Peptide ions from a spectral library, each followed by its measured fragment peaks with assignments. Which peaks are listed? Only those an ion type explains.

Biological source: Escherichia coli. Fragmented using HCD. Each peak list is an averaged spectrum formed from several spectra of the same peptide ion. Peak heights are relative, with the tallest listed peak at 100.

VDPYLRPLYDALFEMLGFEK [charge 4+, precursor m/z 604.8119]
187.1083/36 a2
215.1044/34 b2
258.1455/36 y2-H2O
276.1562/33 y2
423.2248/21 y3
462.2343/16 y4-H2O
480.2472/100 y4
593.3306/62 y5
724.3705/61 y6
835.4043/14 y7-H2O
853.4103/54 y7
1000.4826/34 y8
1232.6304/14 b10
1303.6719/32 b11
Estimated confidence: 0.99

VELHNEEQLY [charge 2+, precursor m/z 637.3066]
101.0713/44 Q immonium
102.0552/20 E immonium
110.0715/34 H immonium
136.0756/100 Y immonium
182.0809/85 y1
201.1230/45 a2
229.1176/52 b2
295.1643/36 y2
451.2638/6 a4
479.2596/21 b4
593.3012/12 b5
722.3455/25 b6
851.3856/47 b7
979.4461/62 b8
Estimated confidence: 0.99